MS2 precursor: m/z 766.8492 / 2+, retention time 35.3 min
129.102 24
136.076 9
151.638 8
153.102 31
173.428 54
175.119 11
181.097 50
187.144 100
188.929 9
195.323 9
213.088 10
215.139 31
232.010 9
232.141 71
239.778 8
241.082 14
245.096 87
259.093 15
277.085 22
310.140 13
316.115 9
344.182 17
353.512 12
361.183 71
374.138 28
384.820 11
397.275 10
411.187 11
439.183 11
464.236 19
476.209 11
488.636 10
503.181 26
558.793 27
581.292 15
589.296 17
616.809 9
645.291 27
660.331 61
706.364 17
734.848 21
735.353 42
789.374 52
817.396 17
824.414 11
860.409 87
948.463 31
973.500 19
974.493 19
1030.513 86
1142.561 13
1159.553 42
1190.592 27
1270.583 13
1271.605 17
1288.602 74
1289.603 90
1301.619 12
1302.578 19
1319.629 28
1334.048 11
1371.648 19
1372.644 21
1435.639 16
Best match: PM[Oxidation]EEGLAEAIDEGR (90%); P[Oxidation]MEEGLAEAIDEGR (10%)
Positional isomers that this scan does not fully resolve.
Molecular formula: C62H101N17O26S | Error: +0.9 ppm | Bonds covered: 13 of 13 | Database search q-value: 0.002 | Organism: Beta vulgaris | Observed mass: 1531.684 Da
Assignments (top candidate): 175.119 [y1]; 232.141 [y2]; 361.183 [y3]; 476.209 [y4]; 589.296 [y5]; 660.331 [y6]; 789.374 [y7]; 860.409 [y8]; 973.500 [y9]; 1030.513 [y10]; 1159.553 [y11]; 1288.602 [y12]; 1435.639 [y13]; 245.096 [b2]; 374.138 [b3]; 503.181 [b4]; 1270.583 [y12-H2O]; 1371.648 [y13-CH4SO]; 181.097 [b2-CH4SO]; 310.140 [b3-CH4SO]; 439.183 [b4-CH4SO]; 734.848 [p-CH4SO++]; 241.082 [EE-H2O internal]; 259.093 [EE internal]; 277.085 [M[Oxidation]E internal]; 316.115 [EEG internal]; 1289.603 [y12 13C]; 1372.644 [y13-CH4SO 13C]

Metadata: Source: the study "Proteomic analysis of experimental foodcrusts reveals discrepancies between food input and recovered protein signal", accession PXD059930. Salmon, beef fat and beetroot were mixed in 20% steps (21 mixtures), cooked repeatedly in ceramic vessels and the charred foodcrust was sampled after the 1st, 5th and 9th cooking and after 52 days of burial. Proteomics tested how well the recovered proteins reflect the food input. This deposit holds a few food reference runs and a foodcrust run. Digestion of the proteins employed trypsin. Mass spectrometer Orbitrap Fusion, fragmentation HCD.